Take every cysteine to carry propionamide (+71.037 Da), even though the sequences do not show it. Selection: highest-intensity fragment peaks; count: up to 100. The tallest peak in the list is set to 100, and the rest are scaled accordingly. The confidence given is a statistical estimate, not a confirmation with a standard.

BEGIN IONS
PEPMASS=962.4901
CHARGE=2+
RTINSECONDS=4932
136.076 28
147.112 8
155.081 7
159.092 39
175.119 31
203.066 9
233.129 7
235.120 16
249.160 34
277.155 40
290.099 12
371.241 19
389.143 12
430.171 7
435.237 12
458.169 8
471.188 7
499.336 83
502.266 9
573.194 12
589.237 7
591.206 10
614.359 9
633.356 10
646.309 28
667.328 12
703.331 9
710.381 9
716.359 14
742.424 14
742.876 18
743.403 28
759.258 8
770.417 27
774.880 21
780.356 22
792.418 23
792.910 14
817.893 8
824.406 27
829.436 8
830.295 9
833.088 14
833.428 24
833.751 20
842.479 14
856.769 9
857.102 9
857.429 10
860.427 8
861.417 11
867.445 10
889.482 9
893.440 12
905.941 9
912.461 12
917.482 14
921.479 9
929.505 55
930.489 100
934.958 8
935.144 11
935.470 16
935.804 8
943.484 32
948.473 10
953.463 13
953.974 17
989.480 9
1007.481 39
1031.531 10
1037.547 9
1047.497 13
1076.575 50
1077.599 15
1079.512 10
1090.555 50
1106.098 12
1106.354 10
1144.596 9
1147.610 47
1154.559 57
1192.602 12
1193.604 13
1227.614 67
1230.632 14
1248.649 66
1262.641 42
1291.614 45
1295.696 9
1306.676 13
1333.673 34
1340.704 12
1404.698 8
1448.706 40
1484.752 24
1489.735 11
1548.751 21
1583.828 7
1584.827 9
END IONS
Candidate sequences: {"LYVGSLHFNITEDM[+15.9949]LR": "confident, 99%"}
Elemental formula: C86H134N22O26S | Theoretical neutral mass: 1922.9560 Da | Matched intensity: 47% | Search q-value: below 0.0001 | Neutral mass: 1922.966 Da | Order taken from the database: G4-S5, T11-D13, M14-L15
Marked peaks: imm. Y (136.076), y1 (175.119), a2 (249.160), b2 (277.155), y3-CH4SO (371.241), y3 (435.237), b5-H2O (502.266), b6 (633.356), y10++ (646.309), y6-CH4SO (716.359), a7 (742.424), y13-CH4SO++ (742.876), b7 (770.417), y13++ (774.880), y6 (780.356), y14-CH4SO++ (792.418), y14++ (824.406), y7-CH4SO (829.436), y7 (893.440), y15++ (905.941), b8 (917.482), prec-CH4SO++ (930.489), y8-CH4SO (943.484), prec-NH3++ (953.974), y8-H2O (989.480), y8 (1007.481), b9 (1031.531), y9-CH4SO (1090.555), y9 (1154.559), y10-CH4SO (1227.614), y10 (1291.614), y11-CH4SO (1340.704), y11 (1404.698), y13-CH4SO (1484.752), b13 (1489.735), y13 (1548.751), y14-CH4SO (1583.828), y14-CH4SO isotope (1584.827)

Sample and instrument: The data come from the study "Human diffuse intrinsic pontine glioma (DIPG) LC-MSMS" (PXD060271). Organism(s): Homo sapiens. Enzyme: trypsin. Fragmentation was carried out by HCD, with Q Exactive HF as the instrument.